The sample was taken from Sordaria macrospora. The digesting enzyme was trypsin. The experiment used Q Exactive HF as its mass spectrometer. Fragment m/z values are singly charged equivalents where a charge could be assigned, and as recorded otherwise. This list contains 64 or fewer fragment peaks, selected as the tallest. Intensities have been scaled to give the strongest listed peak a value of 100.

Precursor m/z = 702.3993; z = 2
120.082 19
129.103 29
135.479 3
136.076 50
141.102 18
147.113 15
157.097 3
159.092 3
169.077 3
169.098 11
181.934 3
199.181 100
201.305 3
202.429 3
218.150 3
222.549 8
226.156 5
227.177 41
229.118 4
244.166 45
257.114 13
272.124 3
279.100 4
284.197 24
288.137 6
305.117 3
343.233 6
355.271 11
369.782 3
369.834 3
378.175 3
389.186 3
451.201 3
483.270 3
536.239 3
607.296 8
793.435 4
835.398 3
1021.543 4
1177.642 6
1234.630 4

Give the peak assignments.
147.113 [y1 +K] | 244.166 [y2 +P] | 343.233 [y3 +V] | 793.435 [y6 +TWY] | 1021.543 [y8 +DL] | 1177.642 [y10 +GV] | 227.177 [b2 +LL] | 284.197 [b3 +G] | 129.103 [y1-H2O] | 226.156 [y2-H2O] | 199.181 [a2] | 157.097 [internal GV] | 229.118 [internal DL] | 272.124 [internal GVD] | 288.137 [internal TW] | 451.201 [internal TWY] | 136.076 [imm Y] | 159.092 [imm W]

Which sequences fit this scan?
1. LLGVDLTWYVPK [99%]

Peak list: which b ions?
b2 and b3.

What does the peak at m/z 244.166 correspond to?
The ion observed at m/z 244.166 is y2. It represents the last 2 residues (PK), charge 1+.

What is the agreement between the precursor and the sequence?
m/z (calc) = 702.4003; error = -1.4 ppm.

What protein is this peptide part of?
Glycosyl transferase family 1 domain-containing protein (SMACR_05699, A0A8S8ZNX9), residues 432 to 443.